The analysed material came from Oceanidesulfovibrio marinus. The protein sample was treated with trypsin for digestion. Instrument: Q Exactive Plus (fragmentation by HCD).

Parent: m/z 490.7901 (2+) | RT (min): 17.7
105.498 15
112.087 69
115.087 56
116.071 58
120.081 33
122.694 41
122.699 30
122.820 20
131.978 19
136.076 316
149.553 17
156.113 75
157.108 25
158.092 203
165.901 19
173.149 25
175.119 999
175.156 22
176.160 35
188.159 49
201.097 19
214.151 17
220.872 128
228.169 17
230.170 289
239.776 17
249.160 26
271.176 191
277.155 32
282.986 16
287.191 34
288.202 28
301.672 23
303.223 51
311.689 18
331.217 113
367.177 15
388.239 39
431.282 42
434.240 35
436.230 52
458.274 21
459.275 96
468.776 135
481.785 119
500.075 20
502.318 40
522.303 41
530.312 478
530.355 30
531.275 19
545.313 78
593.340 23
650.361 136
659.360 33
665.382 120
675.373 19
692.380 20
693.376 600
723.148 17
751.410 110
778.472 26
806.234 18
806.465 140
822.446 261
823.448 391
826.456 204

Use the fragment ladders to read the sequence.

The neutral mass is 979.566 Da for the 2+ precursor at m/z 490.7901.

y series (read from the C-terminus; start 19.018, water plus a proton):
y1 175.119: +156.101 = R
y2 288.202: +113.083 = L/I
y4 522.303: +234.101 = a gap that may be A + Y, or F + S, or H + P (this step gives no order)
y5 593.340: +71.037 = A
y6 650.361: +57.021 = G
From: last y ion; to: whole peptide (MH+); difference: 330.21 = T with the terminal +229.16

The b series goes from the N-terminus, and its starting value is a proton (1.007):
b1 331.217: +330.210 = T with the terminal +229.16
b2 388.239: +57.022 = G
b3 459.275: +71.036 = A
b4 530.312: +71.037 = A
b5 693.376: +163.064 = Y
b6 806.465: +113.089 = L/I
From the final b ion to the whole peptide (MH+ minus water): 156.10 = R

The peptide matched here is [TMT6plex]-TGAAYLR; its mass is calculated as 979.565 Da. The ladders do not distinguish L from I.

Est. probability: 99%
Annotation: 112.09 (Imm-R-NH3); 136.08 (Imm-Y); 157.11 (y1-H2O); 158.09 (y1-NH3); 175.12 (y1); 230.17 (intact tag); 249.16 (int(YL-CO)); 271.18 (y2-NH3); 277.16 (int(YL)); 288.20 (y2); 303.22 (a1); 331.22 (b1); 388.24 (b2); 431.28 (a3); 434.24 (y3-NH3); 459.28 (b3); 481.79 (prec-H2O²⁺); 502.32 (a4); 522.30 (y4); 530.31 (b4); 593.34 (y5); 650.36 (y6); 665.38 (a5); 693.38 (b5); 806.47 (b6)